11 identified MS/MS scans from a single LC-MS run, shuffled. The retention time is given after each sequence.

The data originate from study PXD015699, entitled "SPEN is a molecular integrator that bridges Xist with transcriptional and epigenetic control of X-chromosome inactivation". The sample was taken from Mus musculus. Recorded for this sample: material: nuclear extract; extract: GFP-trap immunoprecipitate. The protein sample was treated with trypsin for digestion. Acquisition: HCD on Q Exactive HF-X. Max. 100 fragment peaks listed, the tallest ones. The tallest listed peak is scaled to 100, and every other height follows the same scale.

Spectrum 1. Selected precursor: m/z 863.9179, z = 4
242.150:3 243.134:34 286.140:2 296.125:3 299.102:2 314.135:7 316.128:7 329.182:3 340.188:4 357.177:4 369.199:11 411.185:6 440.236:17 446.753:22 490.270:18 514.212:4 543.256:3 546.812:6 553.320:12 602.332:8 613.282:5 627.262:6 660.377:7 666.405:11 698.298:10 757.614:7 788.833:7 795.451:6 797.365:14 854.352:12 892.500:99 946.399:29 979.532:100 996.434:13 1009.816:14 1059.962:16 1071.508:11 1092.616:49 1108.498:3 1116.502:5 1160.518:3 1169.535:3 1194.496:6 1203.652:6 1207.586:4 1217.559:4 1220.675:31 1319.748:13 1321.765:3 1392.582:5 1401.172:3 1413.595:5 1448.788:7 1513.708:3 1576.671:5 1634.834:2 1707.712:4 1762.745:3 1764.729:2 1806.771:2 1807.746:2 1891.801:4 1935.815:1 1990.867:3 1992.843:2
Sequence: LEPSPESEAVEKDEDYWEVQISPELLAHGR [99%]
Identified fragments: 242.150 -> int. QI; 243.134 -> b2+; 296.125 -> int. EPS-H2O; 314.135 -> int. EPS; 316.128 -> int. WE; 329.182 -> int. QIS; 340.188 -> b3+; 357.177 -> int. EVQ; 369.199 -> y3+; 411.185 -> int. EPSP; 440.236 -> y4+; 446.753 -> y8++; 490.270 -> y9++; 514.212 -> int. PESEA; 543.256 -> int. WEVQ; 546.812 -> y10++; 553.320 -> y5+; 602.332 -> y11-NH3++; 613.282 -> int. PESEAV; 627.262 -> int. PSPESE; 660.377 -> y12++; 666.405 -> y6+; 795.451 -> y7+; 892.500 -> y8+; 979.532 -> y9+; 1092.616 -> y10+; 1203.652 -> y11-NH3+; 1207.586 -> y20++; 1220.675 -> y11+; 1319.748 -> y12+; 1448.788 -> y13+
Eluted at 76.5 min

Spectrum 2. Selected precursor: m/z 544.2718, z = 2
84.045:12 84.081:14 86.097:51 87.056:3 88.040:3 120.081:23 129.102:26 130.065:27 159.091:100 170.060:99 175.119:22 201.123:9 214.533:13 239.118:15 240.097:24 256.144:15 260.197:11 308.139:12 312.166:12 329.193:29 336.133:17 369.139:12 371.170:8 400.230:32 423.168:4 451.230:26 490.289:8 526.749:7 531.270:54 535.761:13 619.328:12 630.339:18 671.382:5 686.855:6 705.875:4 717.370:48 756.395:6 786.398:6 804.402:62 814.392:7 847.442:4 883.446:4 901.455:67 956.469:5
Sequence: WPSSVMAPGR [99%]
Identified fragments: 159.091 -> imm. W; 175.119 -> y1+; 256.144 -> a2+; 312.166 -> y3-NH3+; 329.193 -> y3+; 371.170 -> b3+; 400.230 -> y4+; 451.230 -> y9++; 531.270 -> y5+; 535.761 -> precursor-NH3++; 630.339 -> y6+; 717.370 -> y7+; 786.398 -> y8-H2O+; 804.402 -> y8+; 883.446 -> y9-H2O+; 901.455 -> y9+
Eluted at 48.0 min

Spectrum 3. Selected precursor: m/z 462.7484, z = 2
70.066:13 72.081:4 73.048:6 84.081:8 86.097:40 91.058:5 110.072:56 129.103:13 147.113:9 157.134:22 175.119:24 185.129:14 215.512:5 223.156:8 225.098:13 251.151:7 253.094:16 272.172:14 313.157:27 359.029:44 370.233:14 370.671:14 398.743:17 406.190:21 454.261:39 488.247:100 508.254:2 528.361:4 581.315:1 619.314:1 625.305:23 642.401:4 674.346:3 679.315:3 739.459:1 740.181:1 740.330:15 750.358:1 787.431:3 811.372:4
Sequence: HLEQNGVK [98%]
Identified fragments: 72.081 -> imm. V; 84.081 -> imm. K-NH3; 86.097 -> imm. L/I; 110.072 -> imm. H; 129.103 -> y1-H2O+; 147.113 -> y1+; 223.156 -> a2+; 251.151 -> b2+; 508.254 -> b4+; 674.346 -> y6+; 679.315 -> b6+; 787.431 -> y7+
Probably mixed in: LADHPSER/2 at m/z 462.73, with 175.119 -> y1+; 185.129 -> b2+; 488.247 -> y4+; 625.305 -> y5+; 740.330 -> y6+; 811.372 -> y7+
Eluted at 16.6 min

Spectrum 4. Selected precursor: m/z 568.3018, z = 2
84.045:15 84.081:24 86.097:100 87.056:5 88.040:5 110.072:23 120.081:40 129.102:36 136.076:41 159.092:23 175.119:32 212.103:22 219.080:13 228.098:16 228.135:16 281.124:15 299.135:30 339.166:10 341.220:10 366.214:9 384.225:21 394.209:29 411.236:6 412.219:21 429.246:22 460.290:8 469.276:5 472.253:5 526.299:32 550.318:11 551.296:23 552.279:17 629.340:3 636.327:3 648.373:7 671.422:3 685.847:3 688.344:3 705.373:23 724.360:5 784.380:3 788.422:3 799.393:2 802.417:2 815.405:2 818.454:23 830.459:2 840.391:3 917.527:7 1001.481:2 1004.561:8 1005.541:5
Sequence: MSVLNMVVSR [99%]
Identified fragments: 86.097 -> imm. L/I; 87.056 -> imm. N; 175.119 -> y1+; 219.080 -> b2+; 460.290 -> y4+; 688.344 -> y6-NH3+; 705.373 -> y6+; 818.454 -> y7+; 917.527 -> y8+; 1004.561 -> y9+
Eluted at 64.6 min

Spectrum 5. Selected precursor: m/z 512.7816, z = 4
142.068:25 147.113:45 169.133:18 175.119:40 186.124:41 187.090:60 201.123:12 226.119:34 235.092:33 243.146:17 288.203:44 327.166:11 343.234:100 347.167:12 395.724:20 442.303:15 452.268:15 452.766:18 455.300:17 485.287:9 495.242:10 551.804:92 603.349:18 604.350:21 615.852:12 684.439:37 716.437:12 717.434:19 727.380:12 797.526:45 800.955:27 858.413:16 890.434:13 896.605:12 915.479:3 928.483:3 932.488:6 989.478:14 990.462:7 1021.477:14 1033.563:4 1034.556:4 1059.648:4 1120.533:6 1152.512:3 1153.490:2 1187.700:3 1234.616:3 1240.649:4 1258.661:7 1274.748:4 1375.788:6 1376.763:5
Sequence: MMGKPQTSGAYVLNKVPVK [99%]
Identified fragments: 147.113 -> y1+; 235.092 -> a2+; 327.166 -> int. PQT; 343.234 -> y3+; 442.303 -> y4+; 455.300 -> int. VLNK; 684.439 -> y6+; 797.526 -> y7+; 800.955 -> y15++; 896.605 -> y8+; 1059.648 -> y9+; 1152.512 -> b11+; 1187.700 -> y11+; 1274.748 -> y12+; 1375.788 -> y13+
Eluted at 41.0 min

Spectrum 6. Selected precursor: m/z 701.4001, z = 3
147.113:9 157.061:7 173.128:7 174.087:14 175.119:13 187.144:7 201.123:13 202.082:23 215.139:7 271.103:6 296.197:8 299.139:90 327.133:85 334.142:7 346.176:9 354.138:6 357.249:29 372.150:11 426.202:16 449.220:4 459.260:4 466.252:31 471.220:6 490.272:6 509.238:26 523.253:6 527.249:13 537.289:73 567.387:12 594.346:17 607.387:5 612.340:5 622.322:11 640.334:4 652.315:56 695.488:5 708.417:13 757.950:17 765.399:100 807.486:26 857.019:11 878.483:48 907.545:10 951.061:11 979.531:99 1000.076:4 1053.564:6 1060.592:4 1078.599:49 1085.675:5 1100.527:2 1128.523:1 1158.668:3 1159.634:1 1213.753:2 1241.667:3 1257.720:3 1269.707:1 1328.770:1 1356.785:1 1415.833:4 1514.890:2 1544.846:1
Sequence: NSSTVVVSDKYNLKPIPLK [99%]
Identified fragments: 147.113 -> y1+; 174.087 -> a2+; 202.082 -> b2+; 271.103 -> b3-H2O+; 357.249 -> y3+; 372.150 -> b4-H2O+; 471.220 -> b5-H2O+; 567.387 -> y5+; 607.387 -> y10++; 695.488 -> y6+; 708.417 -> y12++; 757.950 -> y13++; 807.486 -> y14++; 857.019 -> y15++; 907.545 -> y16++; 951.061 -> y17++; 1085.675 -> y9+; 1415.833 -> y12+; 1514.890 -> y13+
Eluted at 48.4 min

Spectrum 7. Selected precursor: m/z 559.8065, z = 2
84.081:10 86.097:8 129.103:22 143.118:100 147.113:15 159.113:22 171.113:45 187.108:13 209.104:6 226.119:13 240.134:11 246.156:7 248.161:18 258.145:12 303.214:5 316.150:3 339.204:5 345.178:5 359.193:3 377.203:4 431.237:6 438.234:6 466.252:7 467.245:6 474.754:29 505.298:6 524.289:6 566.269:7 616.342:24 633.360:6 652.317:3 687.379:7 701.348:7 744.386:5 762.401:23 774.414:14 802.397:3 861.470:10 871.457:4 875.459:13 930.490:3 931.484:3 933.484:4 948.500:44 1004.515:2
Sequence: AVSVEQKETK [99%]
Identified fragments: 84.081 -> imm. K-NH3; 129.103 -> y1-H2O+; 143.118 -> a2+; 147.113 -> y1+; 159.113 -> int. VS-CO; 171.113 -> b2+; 187.108 -> int. VS; 240.134 -> b3-H2O+; 248.161 -> y2+; 258.145 -> b3+; 316.150 -> int. SVE; 339.204 -> b4-H2O+; 359.193 -> y3-H2O+; 377.203 -> y3+; 431.237 -> y7++; 474.754 -> y8++; 505.298 -> y4+; 524.289 -> y9++; 633.360 -> y5+; 744.386 -> y6-H2O+; 762.401 -> y6+; 861.470 -> y7+; 871.457 -> b8+; 930.490 -> y8-H2O+; 948.500 -> y8+
Eluted at 17.6 min

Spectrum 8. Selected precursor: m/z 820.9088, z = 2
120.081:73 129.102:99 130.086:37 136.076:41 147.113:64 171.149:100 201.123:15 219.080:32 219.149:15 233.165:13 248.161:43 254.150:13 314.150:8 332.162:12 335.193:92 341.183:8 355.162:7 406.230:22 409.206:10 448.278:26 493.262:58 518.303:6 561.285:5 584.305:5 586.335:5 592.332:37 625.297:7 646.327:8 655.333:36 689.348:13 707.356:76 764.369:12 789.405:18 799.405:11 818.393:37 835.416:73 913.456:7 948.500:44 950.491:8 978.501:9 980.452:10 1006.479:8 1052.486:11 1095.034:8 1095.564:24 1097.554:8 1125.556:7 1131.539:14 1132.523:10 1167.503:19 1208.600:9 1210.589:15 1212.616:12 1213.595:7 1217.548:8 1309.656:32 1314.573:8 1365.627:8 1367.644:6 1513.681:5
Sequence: SMIPSFITMDQSRK [99%]
Identified fragments: 120.081 -> imm. F; 129.102 -> y1-H2O+; 130.086 -> y1-NH3+; 147.113 -> y1+; 219.080 -> b2+; 314.150 -> b3-H2O+; 332.162 -> b3+; 518.303 -> y4+; 646.327 -> y11-H2O++; 655.333 -> y11++; 764.369 -> y6+; 978.501 -> y8+; 1125.556 -> y9+; 1212.616 -> y10+; 1309.656 -> y11+
Eluted at 61.7 min

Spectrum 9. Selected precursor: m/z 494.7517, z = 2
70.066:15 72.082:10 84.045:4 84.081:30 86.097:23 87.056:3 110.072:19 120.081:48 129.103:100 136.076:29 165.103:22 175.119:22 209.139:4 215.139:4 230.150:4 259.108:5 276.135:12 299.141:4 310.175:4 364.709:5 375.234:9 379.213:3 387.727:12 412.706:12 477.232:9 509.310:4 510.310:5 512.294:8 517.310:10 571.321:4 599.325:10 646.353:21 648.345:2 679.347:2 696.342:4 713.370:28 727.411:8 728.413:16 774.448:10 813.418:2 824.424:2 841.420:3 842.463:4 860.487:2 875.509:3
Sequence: FQNSHSLR [99%]
Identified fragments: 84.045 -> imm. Q-NH3; 86.097 -> imm. L/I; 87.056 -> imm. N; 110.072 -> imm. H; 120.081 -> imm. F; 175.119 -> y1+; 259.108 -> b2-NH3+; 276.135 -> b2+; 375.234 -> y3+; 412.706 -> y7-NH3++; 512.294 -> y4+; 599.325 -> y5+; 696.342 -> y6-NH3+; 713.370 -> y6+; 841.420 -> y7+
Eluted at 19.8 min

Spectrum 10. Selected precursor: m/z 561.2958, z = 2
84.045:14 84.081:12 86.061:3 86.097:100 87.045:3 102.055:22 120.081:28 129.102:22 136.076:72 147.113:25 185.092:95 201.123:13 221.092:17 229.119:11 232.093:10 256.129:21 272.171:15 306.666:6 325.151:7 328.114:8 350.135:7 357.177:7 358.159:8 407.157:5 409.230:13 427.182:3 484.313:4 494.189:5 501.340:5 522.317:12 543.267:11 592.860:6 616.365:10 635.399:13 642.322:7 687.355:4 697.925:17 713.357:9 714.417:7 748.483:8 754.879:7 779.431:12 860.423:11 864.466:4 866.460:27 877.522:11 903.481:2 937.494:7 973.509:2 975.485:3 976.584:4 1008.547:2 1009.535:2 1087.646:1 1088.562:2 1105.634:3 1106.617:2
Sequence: (ac)-AAASYDQLLK [99%]
Identified fragments: 84.045 -> imm. Q-NH3; 84.081 -> imm. K-NH3; 86.061 -> a1+; 86.097 -> imm. L/I; 129.102 -> y1-H2O+; 136.076 -> imm. Y; 147.113 -> y1+; 185.092 -> b2+; 256.129 -> b3+; 325.151 -> b4-H2O+; 357.177 -> int. DQL; 407.157 -> int. YDQ; 484.313 -> y4-NH3+; 494.189 -> int. SYDQ; 501.340 -> y4+; 616.365 -> y5+; 779.431 -> y6+; 866.460 -> y7+; 937.494 -> y8+; 975.485 -> b9+; 1008.547 -> y9+
Eluted at 71.8 min

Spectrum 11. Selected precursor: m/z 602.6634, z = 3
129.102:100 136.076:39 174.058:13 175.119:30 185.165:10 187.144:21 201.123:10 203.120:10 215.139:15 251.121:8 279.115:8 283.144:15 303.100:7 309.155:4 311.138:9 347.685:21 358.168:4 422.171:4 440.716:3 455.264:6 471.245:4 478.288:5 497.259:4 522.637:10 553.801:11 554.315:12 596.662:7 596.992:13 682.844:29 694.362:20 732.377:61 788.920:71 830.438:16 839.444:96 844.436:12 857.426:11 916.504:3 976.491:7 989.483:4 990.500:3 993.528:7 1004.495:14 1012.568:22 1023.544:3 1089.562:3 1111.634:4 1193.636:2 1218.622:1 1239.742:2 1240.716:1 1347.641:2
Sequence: KTIVEELLADSEFRR [99%]
Identified fragments: 175.119 -> y1+; 187.144 -> int. TI-CO; 215.139 -> int. TI; 347.685 -> y5++; 440.716 -> y7++; 455.264 -> b8-NH3++; 471.245 -> int. IVEE; 478.288 -> y3+; 497.259 -> y8++; 553.801 -> y9++; 554.315 -> b5-NH3+; 596.662 -> precursor-H2O+++; 596.992 -> precursor-NH3+++; 682.844 -> y11++; 694.362 -> y5+; 732.377 -> y12++; 788.920 -> y13++; 830.438 -> y14-H2O++; 839.444 -> y14++; 976.491 -> y8-NH3+; 1089.562 -> y9-NH3+; 1218.622 -> y10-NH3+
Eluted at 69.5 min